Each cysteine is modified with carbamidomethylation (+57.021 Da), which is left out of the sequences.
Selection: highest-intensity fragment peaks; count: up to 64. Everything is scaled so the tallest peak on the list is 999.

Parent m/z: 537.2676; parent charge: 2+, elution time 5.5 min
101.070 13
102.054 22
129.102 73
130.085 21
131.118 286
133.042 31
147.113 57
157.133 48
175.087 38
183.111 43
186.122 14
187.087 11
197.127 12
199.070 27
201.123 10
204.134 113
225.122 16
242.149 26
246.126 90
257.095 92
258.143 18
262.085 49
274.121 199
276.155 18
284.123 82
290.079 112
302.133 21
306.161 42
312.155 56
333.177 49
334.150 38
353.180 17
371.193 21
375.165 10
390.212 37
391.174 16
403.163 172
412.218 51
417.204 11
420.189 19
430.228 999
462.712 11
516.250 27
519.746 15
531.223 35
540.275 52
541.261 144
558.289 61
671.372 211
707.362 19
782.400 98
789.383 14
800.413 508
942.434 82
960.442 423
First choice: LCELQPGEK (99%)
Modified residues: only the fixed ones; Formula: C45H76N12O16S; Monoisotopic mass: 1072.5223 Da; Error: -1.5 ppm; Share of listed intensity explained: 79%; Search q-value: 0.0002; Measured neutral mass: 1072.521 Da; Order not shown by the fragments: none
Assignments: y1 147.113 | y2 276.155 | y3 333.177 | y4 430.228 | y5 558.289 | y6 671.372 | y7 800.413 | y8 960.442 | b2 274.121 | b3 403.163 | b4 516.250 | y1-H2O 129.102 | y1-NH3 130.085 | y2-H2O 258.143 | y4-H2O 412.218 | y5-H2O 540.275 | y5-NH3 541.261 | y7-H2O 782.400 | y8-H2O 942.434 | a2 246.126 | a3 375.165 | LQ internal 242.149 | CE-CO internal 262.085 | PGE internal 284.123 | CE internal 290.079 | ELQ-H2O internal 353.180 | ELQ internal 371.193 | CELQ internal 531.223 | imm(Q) 101.070 | imm(E) 102.054 | imm(C(cam)) 133.042

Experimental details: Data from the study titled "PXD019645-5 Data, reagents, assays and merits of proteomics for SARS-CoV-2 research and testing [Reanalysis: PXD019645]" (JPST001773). Protein digestion was performed with trypsin. MS/MS acquired on Orbitrap Fusion Lumos.